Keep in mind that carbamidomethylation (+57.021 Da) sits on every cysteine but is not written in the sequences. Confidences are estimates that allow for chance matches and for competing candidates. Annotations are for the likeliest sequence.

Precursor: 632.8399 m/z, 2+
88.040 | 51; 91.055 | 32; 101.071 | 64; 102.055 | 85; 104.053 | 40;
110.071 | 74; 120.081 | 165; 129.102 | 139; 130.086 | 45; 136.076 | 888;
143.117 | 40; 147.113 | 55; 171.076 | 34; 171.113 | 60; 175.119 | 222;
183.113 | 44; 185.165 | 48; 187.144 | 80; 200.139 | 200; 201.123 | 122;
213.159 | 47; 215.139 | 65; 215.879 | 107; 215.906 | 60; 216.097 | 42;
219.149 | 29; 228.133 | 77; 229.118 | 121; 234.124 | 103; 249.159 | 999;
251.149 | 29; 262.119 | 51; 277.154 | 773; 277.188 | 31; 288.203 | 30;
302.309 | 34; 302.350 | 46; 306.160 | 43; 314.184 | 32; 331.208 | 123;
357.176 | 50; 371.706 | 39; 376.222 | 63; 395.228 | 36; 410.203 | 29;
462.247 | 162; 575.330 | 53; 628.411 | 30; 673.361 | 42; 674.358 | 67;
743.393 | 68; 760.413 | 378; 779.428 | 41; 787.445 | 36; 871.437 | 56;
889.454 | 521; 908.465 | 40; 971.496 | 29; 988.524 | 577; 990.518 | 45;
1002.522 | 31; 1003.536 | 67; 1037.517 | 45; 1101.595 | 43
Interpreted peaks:
101.071 immonium Q
102.055 immonium E
104.053 immonium M
136.076 immonium Y
143.117 int(GI-CO)
171.113 int(GI)
175.119 y1
185.165 int(LV-CO)
201.123 int(VE-CO)
213.159 int(LV)
229.118 int(VE)
249.159 a2
277.154 b2
314.184 y3-NH3
331.208 y3
357.176 int(VEQ)
376.222 b3
462.247 y4
575.330 y5
743.393 y7-NH3
760.413 y7
871.437 y8-H2O
889.454 y8
971.496 y9-NH3
988.524 y9
1101.595 y10
Sequence: YLVEQGIMGVR, 99%
Molecular formula: C56H93N15O16S | Calculated mass: 1263.6645 Da | Error: +0.6 ppm | Precursor neutral mass: 1263.665 Da

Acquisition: Taxonomy: Giardia duodenalis assemblage B. Experimental condition: strain: WBC6; material: trophozoites; genotype: wild type (untransfected); medium: modified TYI-S-33. The enzyme used for digestion was trypsin. Fragmentation: HCD; instrument: Q Exactive HF.